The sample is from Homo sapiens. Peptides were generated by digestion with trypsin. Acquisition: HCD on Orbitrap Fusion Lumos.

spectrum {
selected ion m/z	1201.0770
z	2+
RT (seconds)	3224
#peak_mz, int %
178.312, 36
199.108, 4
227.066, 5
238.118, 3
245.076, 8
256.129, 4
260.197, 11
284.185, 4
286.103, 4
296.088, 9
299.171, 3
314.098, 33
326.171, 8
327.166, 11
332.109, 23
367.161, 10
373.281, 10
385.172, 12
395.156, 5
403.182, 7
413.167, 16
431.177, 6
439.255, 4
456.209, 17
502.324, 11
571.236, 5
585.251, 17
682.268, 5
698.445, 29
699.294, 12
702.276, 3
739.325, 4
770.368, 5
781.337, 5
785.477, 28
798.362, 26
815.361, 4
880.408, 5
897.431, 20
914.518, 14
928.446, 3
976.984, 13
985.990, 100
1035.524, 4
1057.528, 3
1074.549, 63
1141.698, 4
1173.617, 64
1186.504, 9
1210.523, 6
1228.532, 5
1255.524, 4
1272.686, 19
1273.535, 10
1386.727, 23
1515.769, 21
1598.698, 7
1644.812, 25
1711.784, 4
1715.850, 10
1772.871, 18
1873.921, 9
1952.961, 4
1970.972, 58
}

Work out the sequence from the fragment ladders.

Neutral precursor mass: 2400.139 Da, from m/z 1201.0770 at charge 2+.

We read the y series from the C-terminus, starting from water plus a proton (19.018):
y2 260.197: +241.179 = a gap that could be K + L/I
y3 373.281: +113.084 = L/I
y4 502.324: +129.043 = E
y6 698.445: +196.121 = a gap that could be P + V
y7 785.477: +87.032 = S
y8 914.518: +129.041 = E
y9 1074.549: +160.031 = C(+57.02)
y10 1173.617: +99.068 = V
y11 1272.686: +99.069 = V
y12 1386.727: +114.041 = N
y13 1515.769: +129.042 = E
y14 1644.812: +129.043 = E
y15 1715.850: +71.038 = A
y16 1772.871: +57.021 = G
y17 1873.921: +101.050 = T
y18 1970.972: +97.051 = P
From the last y ion up to MH+: 430.17 = a stretch of undetermined residues

b ladder, read from the N-terminal end, beginning with a proton (1.007):
b2 245.076: +244.069 = a gap that could be D + E, or M(+15.99) + P
b3 332.109: +87.033 = S
b4 431.177: +99.068 = V
b 1228.532: +797.355 = a stretch of undetermined residues

Reading, N- to C-terminus: [gap 244.069]SVPTGAEENVVC[Carbamidomethyl]ES[gap 196.121]EL[gap 241.179] (unresolved stretches are given as masses). Any L could be I.

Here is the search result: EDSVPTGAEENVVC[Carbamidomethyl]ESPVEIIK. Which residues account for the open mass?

Gap 244.069 -> ED (244.070)
Gap 196.121 -> PV (196.121)
Gap 241.179 -> IK (241.179)
Peptide mass: 2400.137 Da (calculated).

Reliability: almost certain, 99%
What each peak is: 199.11 int PT | 227.07 b2-H2O | 238.12 int PTG-H2O | 245.08 b2 | 256.13 int PTG | 260.20 y2 | 314.10 b3-H2O | 326.17 int PVE | 327.17 int PTGA | 332.11 b3 | 373.28 y3 | 403.18 a4 | 413.17 b4-H2O | 431.18 b4 | 439.26 int PVEI | 456.21 int PTGAE | 502.32 y4 | 585.25 int PTGAEE | 698.45 y6 | 739.33 b8-H2O | 785.48 y7 | 914.52 y8 | 976.98 y18-H2O++ | 985.99 y18++ | 1035.52 y19++ | 1057.53 y9-NH3 | 1074.55 y9 | 1173.62 y10 | 1210.52 b12-H2O | 1228.53 b12 | 1272.69 y11 | 1386.73 y12 | 1515.77 y13 | 1644.81 y14 | 1715.85 y15 | 1772.87 y16 | 1873.92 y17 | 1952.96 y18-H2O | 1970.97 y18